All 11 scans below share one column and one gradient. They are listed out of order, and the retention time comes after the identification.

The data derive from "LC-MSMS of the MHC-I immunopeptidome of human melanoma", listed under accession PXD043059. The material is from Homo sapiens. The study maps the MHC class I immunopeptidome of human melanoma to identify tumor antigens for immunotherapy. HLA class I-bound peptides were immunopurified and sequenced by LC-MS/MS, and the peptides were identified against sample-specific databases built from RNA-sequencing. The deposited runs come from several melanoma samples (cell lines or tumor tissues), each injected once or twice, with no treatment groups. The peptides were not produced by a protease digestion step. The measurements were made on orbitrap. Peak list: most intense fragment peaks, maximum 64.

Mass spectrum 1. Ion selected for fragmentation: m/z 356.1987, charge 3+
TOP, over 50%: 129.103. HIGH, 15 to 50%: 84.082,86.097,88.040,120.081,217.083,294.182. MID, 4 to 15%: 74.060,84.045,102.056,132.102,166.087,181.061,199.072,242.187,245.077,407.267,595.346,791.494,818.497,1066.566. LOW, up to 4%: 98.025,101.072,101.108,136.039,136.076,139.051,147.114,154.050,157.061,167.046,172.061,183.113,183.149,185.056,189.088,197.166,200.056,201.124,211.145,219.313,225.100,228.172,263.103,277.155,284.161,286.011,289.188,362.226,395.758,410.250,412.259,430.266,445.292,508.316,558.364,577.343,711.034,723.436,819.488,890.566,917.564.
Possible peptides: {"DEVKSTIKF": "very high"}
Peak identities: 74.060: T immonium; 84.045: E-H2O immonium; 84.082: K-NH3 immonium; 86.097: L/I immonium; 88.040: a1; 101.108: K immonium; 102.056: E immonium; 120.081: F immonium; 166.087: y1; 217.083: a2; 245.077: b2; 277.155: y2-NH3; 294.182: y2; 362.226: y6++; 407.267: y3; 430.266: internal KSTI; 508.316: y4; 577.343: y5-H2O; 595.346: y5; 723.436: y6
tR = 53.2 min

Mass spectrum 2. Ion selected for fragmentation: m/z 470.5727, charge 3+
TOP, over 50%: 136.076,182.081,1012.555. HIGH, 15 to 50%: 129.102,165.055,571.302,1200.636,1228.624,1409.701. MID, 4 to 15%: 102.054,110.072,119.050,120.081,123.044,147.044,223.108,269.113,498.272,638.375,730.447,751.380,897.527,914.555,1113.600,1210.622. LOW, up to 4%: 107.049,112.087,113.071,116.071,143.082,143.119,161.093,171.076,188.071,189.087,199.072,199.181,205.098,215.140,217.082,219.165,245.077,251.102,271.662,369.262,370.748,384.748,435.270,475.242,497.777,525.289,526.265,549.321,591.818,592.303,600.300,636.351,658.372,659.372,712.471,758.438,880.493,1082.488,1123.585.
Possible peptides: {"RTRQLLEDESY": "very high"}
Peak identities: 102.054: E immonium; 112.087: R-NH3 immonium; 136.076: Y immonium; 182.081: y1; 189.087: internal ES-CO; 199.072: internal ES-H2O; 217.082: internal ES; 245.077: internal ED; 251.102: y2-H2O; 269.113: y2; 271.662: b4++; 384.748: b6++; 497.777: b8-H2O++; 498.272: b8-NH3++; 525.289: b4-NH3; 571.302: b9++; 638.375: b5-NH3; 880.493: b7-NH3; 897.527: b7; 1012.555: b8; 1123.585: b9-H2O; 1200.636: a10; 1210.622: b10-H2O; 1228.624: b10; 1409.701: precursor
tR = 46.1 min

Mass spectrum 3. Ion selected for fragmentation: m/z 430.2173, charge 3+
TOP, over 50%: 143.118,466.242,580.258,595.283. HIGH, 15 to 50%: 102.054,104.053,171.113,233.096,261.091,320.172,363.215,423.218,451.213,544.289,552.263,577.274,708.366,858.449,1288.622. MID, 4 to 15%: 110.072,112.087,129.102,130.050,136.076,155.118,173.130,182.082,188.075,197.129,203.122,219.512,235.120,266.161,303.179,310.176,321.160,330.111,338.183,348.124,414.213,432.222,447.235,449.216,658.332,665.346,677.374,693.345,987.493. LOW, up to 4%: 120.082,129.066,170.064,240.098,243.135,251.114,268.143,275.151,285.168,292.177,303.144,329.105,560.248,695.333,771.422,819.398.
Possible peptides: {"AVMESINPHKY": "very high"}
Peak identities: 104.053: M immonium; 110.072: H immonium; 136.076: Y immonium; 143.118: a2; 171.113: b2; 182.082: y1; 310.176: y2; 321.160: y5-NH3++; 330.111: internal MES-H2O; 348.124: internal MES; 363.215: internal PHK; 447.235: y3; 544.289: y4; 658.332: y5; 771.422: y6; 858.449: y7; 987.493: y8
tR = 48.0 min

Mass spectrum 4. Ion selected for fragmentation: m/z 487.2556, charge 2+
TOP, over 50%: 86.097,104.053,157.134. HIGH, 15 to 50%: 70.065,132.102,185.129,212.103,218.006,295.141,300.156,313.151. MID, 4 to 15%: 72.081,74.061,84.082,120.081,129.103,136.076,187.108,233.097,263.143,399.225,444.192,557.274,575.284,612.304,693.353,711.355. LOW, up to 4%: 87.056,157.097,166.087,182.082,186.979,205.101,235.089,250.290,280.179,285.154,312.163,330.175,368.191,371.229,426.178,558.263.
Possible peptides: {"ALDVPNTML": "very high"}
Peak identities: 70.065: P immonium; 72.081: V immonium; 74.061: T immonium; 86.097: L/I immonium; 87.056: N immonium; 104.053: M immonium; 132.102: y1; 157.134: a2; 185.129: b2; 205.101: internal TM-CO; 212.103: internal PN; 233.097: internal TM; 263.143: y2; 295.141: internal PNT-H2O; 300.156: b3; 313.151: internal PNT; 371.229: a4; 399.225: b4; 444.192: internal PNTM; 557.274: y5-H2O; 558.263: y5-NH3; 575.284: y5; 693.353: b7-H2O
tR = 86.4 min

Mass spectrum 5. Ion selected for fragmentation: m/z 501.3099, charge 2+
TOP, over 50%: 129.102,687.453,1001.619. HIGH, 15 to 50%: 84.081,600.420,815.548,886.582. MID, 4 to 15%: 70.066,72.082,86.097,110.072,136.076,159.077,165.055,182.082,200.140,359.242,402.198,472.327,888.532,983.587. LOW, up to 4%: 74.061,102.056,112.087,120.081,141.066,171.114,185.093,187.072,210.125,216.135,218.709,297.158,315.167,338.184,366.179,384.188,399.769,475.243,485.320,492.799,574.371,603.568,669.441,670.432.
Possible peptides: {"DAKSKIRAL": "very high"}
Peak identities: 84.081: K-NH3 immonium; 86.097: L/I immonium; 112.087: R-NH3 immonium; 159.077: a2; 187.072: b2; 200.140: internal AK; 216.135: internal KS; 297.158: b3-H2O; 315.167: b3; 359.242: y3; 384.188: b4-H2O; 399.769: y7-NH3++; 402.198: b4; 472.327: y4; 485.320: internal SKIR; 492.799: precursor-NH3++; 600.420: y5; 669.441: y6-H2O; 670.432: y6-NH3; 687.453: y6; 815.548: y7; 886.582: y8; 1001.619: precursor
tR = 33.1 min

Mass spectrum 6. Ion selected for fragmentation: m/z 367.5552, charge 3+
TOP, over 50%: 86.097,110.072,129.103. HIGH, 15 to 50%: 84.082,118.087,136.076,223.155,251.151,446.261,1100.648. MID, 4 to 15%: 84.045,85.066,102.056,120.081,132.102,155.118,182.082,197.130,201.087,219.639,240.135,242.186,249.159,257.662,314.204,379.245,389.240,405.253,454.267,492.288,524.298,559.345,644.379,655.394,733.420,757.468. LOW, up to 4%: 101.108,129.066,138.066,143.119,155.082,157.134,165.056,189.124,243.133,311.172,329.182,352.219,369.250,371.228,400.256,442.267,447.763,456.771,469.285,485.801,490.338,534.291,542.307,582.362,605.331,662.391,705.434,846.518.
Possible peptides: {"HLKYIKEAV": "very high"}
Peak identities: 84.045: E-H2O immonium; 84.082: K-NH3 immonium; 86.097: L/I immonium; 101.108: K immonium; 102.056: E immonium; 110.072: H immonium; 118.087: y1; 136.076: Y immonium; 189.124: y2; 201.087: internal EA; 223.155: a2; 242.186: internal LK; 251.151: b2; 311.172: internal KEA-H2O; 329.182: internal KEA; 371.228: internal IKE; 379.245: b3; 405.253: internal LKY; 442.267: internal IKEA; 446.261: y4; 447.763: b7-H2O++; 456.771: b7++; 492.288: b8++; 524.298: b4-H2O; 534.291: internal YIKE; 542.307: b4; 559.345: y5; 655.394: b5; 1100.648: precursor
tR = 39.1 min

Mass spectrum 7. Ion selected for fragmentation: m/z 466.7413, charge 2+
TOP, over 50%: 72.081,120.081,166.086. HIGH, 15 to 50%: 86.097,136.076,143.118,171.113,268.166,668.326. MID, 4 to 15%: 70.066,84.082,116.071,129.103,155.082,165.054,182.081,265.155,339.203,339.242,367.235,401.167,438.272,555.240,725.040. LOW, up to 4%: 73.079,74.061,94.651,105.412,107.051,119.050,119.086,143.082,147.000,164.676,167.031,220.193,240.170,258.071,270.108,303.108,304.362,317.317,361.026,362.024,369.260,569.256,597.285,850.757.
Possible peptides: {"AVDDPGLVF": "very high"}
Peak identities: 70.066: P immonium; 72.081: V immonium; 86.097: L/I immonium; 120.081: F immonium; 143.118: a2; 155.082: internal PG; 166.086: y1; 171.113: b2; 265.155: y2; 268.166: internal PGL; 270.108: internal DPG; 367.235: internal PGLV; 401.167: b4; 555.240: b6; 668.326: b7
tR = 88.1 min

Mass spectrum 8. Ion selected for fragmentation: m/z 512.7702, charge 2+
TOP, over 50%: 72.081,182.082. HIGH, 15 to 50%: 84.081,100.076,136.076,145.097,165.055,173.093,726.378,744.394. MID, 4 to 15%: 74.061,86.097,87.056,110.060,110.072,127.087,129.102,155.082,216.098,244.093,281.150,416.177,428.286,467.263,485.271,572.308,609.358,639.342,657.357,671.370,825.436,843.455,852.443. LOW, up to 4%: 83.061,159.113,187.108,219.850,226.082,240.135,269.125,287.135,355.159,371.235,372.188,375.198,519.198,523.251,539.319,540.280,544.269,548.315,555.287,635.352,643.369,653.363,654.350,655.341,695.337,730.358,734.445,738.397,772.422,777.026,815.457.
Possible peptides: {"ATNEKLSVY": "very high"}
Peak identities: 72.081: V immonium; 74.061: T immonium; 84.081: K-NH3 immonium; 86.097: L/I immonium; 87.056: N immonium; 136.076: Y immonium; 145.097: a2; 155.082: b2-H2O; 159.113: internal SV-CO; 173.093: b2; 182.082: y1; 187.108: internal SV; 216.098: internal TN; 226.082: internal NE-H2O; 244.093: internal NE; 269.125: b3-H2O; 281.150: y2; 287.135: b3; 372.188: internal NEK; 416.177: b4; 428.286: internal KLSV; 485.271: internal NEKL; 544.269: b5; 609.358: y5; 639.342: b6-H2O; 657.357: b6; 726.378: b7-H2O; 738.397: y6; 744.394: b7; 815.457: a8; 825.436: b8-H2O; 843.455: b8; 852.443: y7
tR = 46.0 min

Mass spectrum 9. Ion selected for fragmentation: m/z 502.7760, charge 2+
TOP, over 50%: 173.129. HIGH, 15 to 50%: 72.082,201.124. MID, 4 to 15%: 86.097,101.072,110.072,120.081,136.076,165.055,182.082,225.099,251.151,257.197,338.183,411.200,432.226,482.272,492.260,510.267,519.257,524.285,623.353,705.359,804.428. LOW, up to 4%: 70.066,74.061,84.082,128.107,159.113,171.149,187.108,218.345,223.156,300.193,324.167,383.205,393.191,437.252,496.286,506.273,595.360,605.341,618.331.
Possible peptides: {"TVVSVSHIY": "very high"}
Peak identities: 72.082: V immonium; 74.061: a1; 86.097: L/I immonium; 110.072: H immonium; 136.076: Y immonium; 159.113: internal VS-CO; 173.129: a2; 182.082: y1; 187.108: internal VS; 201.124: b2; 223.156: internal HI-CO; 225.099: internal SH; 251.151: internal HI; 300.193: b3; 324.167: internal VSH; 338.183: internal SHI; 411.200: internal SVSH; 432.226: y3; 437.252: internal VSHI; 519.257: y4; 618.331: y5; 705.359: y6; 804.428: y7
tR = 60.1 min

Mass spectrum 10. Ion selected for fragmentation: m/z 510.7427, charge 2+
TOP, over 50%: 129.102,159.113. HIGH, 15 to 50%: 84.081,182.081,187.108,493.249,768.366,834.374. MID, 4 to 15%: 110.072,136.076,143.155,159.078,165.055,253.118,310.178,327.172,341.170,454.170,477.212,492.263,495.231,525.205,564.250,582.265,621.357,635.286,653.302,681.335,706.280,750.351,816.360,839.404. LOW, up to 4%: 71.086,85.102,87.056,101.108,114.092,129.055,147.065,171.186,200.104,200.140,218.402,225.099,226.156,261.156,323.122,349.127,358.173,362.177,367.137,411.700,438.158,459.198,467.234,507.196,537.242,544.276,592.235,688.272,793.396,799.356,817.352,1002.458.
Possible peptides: {"SVKNDHSAY": "very high"}
Peak identities: 84.081: K-NH3 immonium; 87.056: N immonium; 101.108: K immonium; 110.072: H immonium; 136.076: Y immonium; 159.078: internal SA; 159.113: a2; 182.081: y1; 187.108: b2; 225.099: internal HS; 253.118: y2; 341.170: b6++; 358.173: internal KND; 367.137: internal NDH; 454.170: internal NDHS; 459.198: y4-H2O; 467.234: y8++; 477.212: y4; 495.231: internal KNDH; 544.276: b5; 592.235: y5; 681.335: b6; 688.272: y6-H2O; 706.280: y6; 750.351: b7-H2O; 768.366: b7; 816.360: y7-H2O; 817.352: y7-NH3; 834.374: y7; 839.404: b8
tR = 16.3 min

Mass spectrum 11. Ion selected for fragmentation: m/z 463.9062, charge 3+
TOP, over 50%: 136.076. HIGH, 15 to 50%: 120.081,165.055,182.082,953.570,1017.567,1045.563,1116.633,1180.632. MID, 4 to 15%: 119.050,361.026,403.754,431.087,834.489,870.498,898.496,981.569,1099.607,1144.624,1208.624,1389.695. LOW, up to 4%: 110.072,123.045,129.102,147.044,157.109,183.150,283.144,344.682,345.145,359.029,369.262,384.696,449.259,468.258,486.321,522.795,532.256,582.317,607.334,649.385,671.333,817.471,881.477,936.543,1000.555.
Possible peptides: {"RLM(+15.99)DRPIFYY": "very high"}
Peak identities: 120.081: F immonium; 136.076: Y immonium; 182.082: y1; 344.682: b5++; 345.145: y2; 384.696: b6-NH3++; 468.258: b4-CH4SO; 532.256: b4; 671.333: b5-NH3; 870.498: a7; 898.496: b7; 981.569: b8-CH4SO; 1017.567: a8; 1045.563: b8; 1144.624: b9-CH4SO; 1180.632: a9; 1208.624: b9; 1389.695: precursor
tR = 68.8 min